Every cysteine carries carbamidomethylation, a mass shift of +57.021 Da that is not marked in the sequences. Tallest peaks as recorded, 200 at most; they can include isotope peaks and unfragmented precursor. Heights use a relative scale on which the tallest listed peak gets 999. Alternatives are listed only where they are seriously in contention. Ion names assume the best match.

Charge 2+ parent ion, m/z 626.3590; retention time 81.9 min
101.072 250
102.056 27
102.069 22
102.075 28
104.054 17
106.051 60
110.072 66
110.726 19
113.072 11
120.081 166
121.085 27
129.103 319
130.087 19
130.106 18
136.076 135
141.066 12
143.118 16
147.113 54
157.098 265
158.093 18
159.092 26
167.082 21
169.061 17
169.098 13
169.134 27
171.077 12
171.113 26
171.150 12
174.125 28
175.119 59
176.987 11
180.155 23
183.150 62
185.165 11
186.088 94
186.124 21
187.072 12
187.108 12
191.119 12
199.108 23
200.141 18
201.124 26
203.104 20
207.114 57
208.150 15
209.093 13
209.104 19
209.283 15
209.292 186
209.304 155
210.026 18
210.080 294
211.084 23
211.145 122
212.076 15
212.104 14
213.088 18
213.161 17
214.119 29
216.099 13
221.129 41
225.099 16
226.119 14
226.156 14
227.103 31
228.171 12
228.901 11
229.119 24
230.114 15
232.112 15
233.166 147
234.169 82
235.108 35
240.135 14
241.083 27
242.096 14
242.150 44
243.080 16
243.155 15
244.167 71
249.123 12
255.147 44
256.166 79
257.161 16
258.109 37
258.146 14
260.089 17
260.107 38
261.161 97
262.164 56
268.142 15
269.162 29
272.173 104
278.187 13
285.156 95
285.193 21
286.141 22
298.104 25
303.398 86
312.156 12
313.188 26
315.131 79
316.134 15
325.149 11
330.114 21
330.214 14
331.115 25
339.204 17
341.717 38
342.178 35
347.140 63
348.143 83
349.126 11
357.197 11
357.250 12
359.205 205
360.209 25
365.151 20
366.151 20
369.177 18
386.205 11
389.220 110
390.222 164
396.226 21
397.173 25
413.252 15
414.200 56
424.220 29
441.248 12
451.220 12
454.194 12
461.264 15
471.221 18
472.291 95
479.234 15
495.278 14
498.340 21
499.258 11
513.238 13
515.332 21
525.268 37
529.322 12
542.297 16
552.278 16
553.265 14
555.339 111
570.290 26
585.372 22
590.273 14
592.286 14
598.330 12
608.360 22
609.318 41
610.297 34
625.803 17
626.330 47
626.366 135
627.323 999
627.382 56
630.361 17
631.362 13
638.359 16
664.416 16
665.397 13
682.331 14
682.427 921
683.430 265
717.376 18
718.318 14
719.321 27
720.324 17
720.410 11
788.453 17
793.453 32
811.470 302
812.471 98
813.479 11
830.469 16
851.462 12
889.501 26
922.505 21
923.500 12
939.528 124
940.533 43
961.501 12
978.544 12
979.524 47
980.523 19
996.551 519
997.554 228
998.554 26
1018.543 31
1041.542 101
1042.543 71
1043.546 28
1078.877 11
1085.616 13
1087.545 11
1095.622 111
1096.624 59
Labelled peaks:
  175.12 y1 +R
  272.17 y2 +P
  359.21 y3 +S
  472.29 y4 +L
  585.37 y5 +I
  682.43 y6 +P
  341.72 y6(2+)
  811.47 y7 +E
  939.53 y8 +Q
  996.55 y9 +G
  1095.62 y10 +V
  157.10 b2 +GV
  256.17 b3 +V
  313.19 b4 +G
  441.25 b5 +Q
  570.29 b6 +E
  158.09 y1-17
  255.15 y2-17
  342.18 y3-17
  664.42 y6-18
  665.40 y6-17
  793.45 y7-18
  922.51 y8-17
  461.26 y8-18(2+)
  978.54 y9-18
  979.52 y9-17
  424.22 b5-17
  552.28 b6-18
  553.27 b6-17
  129.10 a2
  228.17 a3
  285.19 a4
  413.25 a5
  542.30 a6
  183.15 PI-28 internal
  186.09 GQ internal
  199.11 EP-28 internal
  201.12 LS internal
  209.09 EP-18 internal
  211.15 PI internal
  227.10 EP internal
  230.11 QE-28 internal
  258.11 QE internal
  285.16 VGQ internal
  315.13 GQE internal
  414.20 VGQE internal
  101.07 immonium Q
  102.06 immonium E
  102.08 immonium Q isotope
  130.11 a2 isotope
  316.13 GQE internal isotope
  360.21 y3 isotope
  683.43 y6 isotope
  812.47 y7 isotope
  813.48 y7 2nd isotope
  923.50 y8-17 isotope
  940.53 y8 isotope
  980.52 y9-17 isotope
  997.55 y9 isotope
  998.55 y9 2nd isotope
  1096.62 y10 isotope
Rank 1: GVVGQEPILSPR
Match confidence: 99%
Intensity explained: 48%
Cleavages seen: 10 of 11
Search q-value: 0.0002
Protein match: Polymerase (DNA-directed), delta interacting protein 2, isoform B (POLDIP2, Q8IPQ6)
Protein's organism: Drosophila melanogaster
Precursor neutral mass: 1250.703 Da
Order not fixed by the main ion series: G1-V2

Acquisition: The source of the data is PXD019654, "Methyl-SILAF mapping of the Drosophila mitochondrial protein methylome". The sample derives from Drosophila melanogaster. Cleaved with trypsin. MS2 fragmentation method: HCD.